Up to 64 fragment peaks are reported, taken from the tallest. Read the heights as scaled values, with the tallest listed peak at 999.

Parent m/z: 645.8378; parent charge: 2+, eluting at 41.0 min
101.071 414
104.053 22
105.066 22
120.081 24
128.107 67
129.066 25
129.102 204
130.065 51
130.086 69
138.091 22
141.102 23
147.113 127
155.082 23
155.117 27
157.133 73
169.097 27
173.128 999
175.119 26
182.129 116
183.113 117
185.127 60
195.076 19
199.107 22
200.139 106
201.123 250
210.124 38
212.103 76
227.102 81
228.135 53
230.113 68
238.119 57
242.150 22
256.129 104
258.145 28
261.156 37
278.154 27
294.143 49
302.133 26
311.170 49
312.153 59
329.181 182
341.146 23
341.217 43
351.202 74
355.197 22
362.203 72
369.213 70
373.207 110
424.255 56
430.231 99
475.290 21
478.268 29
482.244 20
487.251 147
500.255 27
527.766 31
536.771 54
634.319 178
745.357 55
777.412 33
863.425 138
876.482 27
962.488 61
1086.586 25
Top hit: SIQVTQFGGPEK
Conf.: 0.99
Calculated mass: 1289.6616 Da | Intensity explained: 74% | Bonds covered: 8 of 11 | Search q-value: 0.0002 | Protein: Quinone oxidoreductase (cRYZ, A0A0B6AMN2) | Protein positions: 3-14 | Precursor neutral mass: 1289.661 Da | Residues whose order the peaks leave open: S1-I2, T5-Q6, P10-E11
Peak labels: 101.071 -> imm(Q), 120.081 -> imm(F), 129.102 -> y1-H2O, 130.086 -> y1-NH3, 147.113 -> y1, 155.082 -> internal-GP, 173.128 -> a2, 183.113 -> b2-H2O, 199.107 -> internal-PE-CO, 200.139 -> internal-QV-CO, 201.123 -> b2, 212.103 -> internal-GGP, 227.102 -> internal-PE, 228.135 -> internal-QV, 230.113 -> internal-TQ, 242.150 -> internal-IQ, 258.145 -> y2-H2O, 311.170 -> b3-H2O, 312.153 -> b3-NH3, 329.181 -> b3, 341.146 -> internal-GGPE, 341.217 -> internal-IQV, 355.197 -> y3-H2O, 373.207 -> y3, 430.231 -> y4, 487.251 -> y5, 536.771 -> y10-H2O++, 634.319 -> y6, 745.357 -> y7-NH3, 863.425 -> y8, 962.488 -> y9

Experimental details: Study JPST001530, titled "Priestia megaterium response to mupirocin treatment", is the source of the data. The analysed material came from Priestia megaterium NBRC 15308 = ATCC 14581. Sample details: strain: NBRC 15308 (ATCC 14581). Peptides were generated by digestion with trypsin. These spectra were measured on Q Exactive.